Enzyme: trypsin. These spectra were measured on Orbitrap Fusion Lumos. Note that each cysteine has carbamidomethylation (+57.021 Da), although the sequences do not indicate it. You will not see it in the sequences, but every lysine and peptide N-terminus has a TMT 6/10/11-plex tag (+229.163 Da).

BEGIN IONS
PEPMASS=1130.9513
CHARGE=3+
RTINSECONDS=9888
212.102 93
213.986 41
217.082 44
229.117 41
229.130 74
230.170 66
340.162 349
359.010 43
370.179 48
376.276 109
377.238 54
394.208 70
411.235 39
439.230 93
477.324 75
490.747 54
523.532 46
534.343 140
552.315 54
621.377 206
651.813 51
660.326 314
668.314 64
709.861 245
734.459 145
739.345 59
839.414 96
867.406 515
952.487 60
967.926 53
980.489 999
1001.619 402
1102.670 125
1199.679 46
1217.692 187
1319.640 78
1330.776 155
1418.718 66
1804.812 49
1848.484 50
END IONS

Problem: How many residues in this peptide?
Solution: Peptide length = 27 residues.

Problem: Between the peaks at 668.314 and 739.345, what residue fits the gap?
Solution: Observed 71.031, residue mass 71.037, matched to alanine (A).

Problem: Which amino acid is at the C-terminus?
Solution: That is lysine (K).

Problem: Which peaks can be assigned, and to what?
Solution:
- 376.276: y1 +K
- 477.324: y2 +T
- 534.343: y3 +G
- 621.377: y4 +S
- 734.459: y5 +L
- 1001.619: y8 +PGI
- 1102.670: y9 +T
- 1217.692: y10 +D
- 1330.776: y11 +I
- 377.238: b1 +F
- 668.314: b3 +MC
- 739.345: b4 +A
- 867.406: b5 +Q
- 980.489: b6 +L
- 1319.640: b9 +PNQ
- 1418.718: b10 +V
- 1199.679: y10-H2O
- 839.414: a5
- 212.102: PN internal
- 217.082: ES internal
- 229.117: ID internal
- 340.162: PNQ internal
- 439.230: PNQV internal
- 552.315: PNQVL internal
- 230.170: intact tag

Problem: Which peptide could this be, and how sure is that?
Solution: FMCAQLPNQVLESISIIDTPGILSGTK
Conf.: confident

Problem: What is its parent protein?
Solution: EH domain containing 2 (EHD2, A0ABI8ACV1), residues 136 to 162.

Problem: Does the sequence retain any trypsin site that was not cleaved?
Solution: It has none.

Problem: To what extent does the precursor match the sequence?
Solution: Against the calculated m/z of 1130.9521, the error is -0.7 ppm.

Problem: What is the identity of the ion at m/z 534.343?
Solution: m/z 534.343 is assigned as y3, that is, the last 3 residues (GTK), charge 1+.